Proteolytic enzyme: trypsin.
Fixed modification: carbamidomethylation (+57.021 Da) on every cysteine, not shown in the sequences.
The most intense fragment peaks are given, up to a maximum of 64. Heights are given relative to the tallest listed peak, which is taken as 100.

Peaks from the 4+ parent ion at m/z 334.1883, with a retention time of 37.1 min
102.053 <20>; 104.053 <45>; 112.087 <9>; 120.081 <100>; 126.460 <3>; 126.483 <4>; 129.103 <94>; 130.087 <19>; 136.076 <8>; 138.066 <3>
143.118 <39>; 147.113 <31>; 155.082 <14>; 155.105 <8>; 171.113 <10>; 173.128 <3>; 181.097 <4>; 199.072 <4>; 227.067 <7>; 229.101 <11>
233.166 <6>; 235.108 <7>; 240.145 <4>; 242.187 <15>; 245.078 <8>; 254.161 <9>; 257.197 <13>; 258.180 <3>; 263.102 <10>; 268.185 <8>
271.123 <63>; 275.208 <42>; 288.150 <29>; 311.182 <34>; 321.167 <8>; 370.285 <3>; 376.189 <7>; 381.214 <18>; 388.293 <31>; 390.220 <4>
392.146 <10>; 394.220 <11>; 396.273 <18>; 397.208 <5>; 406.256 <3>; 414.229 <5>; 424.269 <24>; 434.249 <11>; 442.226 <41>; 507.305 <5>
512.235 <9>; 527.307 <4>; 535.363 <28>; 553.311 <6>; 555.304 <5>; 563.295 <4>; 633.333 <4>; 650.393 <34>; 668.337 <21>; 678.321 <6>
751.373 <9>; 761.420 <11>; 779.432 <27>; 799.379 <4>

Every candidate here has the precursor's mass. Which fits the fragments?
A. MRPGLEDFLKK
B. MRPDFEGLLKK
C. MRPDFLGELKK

A, MRPGLEDFLKK. Series b and y, matched ions: 12 for A, 4 for B and 4 for C.

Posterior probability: 99%
Peak labels: 104.05 is imm(M); 112.09 is imm(R-NH3); 120.08 is imm(F); 129.10 is y1-H2O; 130.09 is y1-NH3; 143.12 is internal GL-CO; 147.11 is y1; 155.08 is internal PG; 171.11 is internal GL; 227.07 is internal ED-H2O; 235.11 is internal DF-CO; 242.19 is internal LK; 245.08 is internal ED; 254.16 is internal RP; 257.20 is y2-H2O; 258.18 is y2-NH3; 263.10 is internal DF; 268.19 is y4^2+; 271.12 is b2-NH3; 275.21 is y2; 288.15 is b2; 311.18 is internal RPG; 370.29 is y3-H2O; 376.19 is internal DFL; 381.21 is y6-H2O^2+; 388.29 is y3; 390.22 is y6^2+; 392.15 is internal EDF; 397.21 is internal PGLE; 414.23 is a4; 424.27 is internal RPGL; 442.23 is b4; 512.24 is internal PGLED; 535.36 is y4; 555.30 is b5; 650.39 is y5; 761.42 is y6-H2O; 779.43 is y6; 799.38 is b7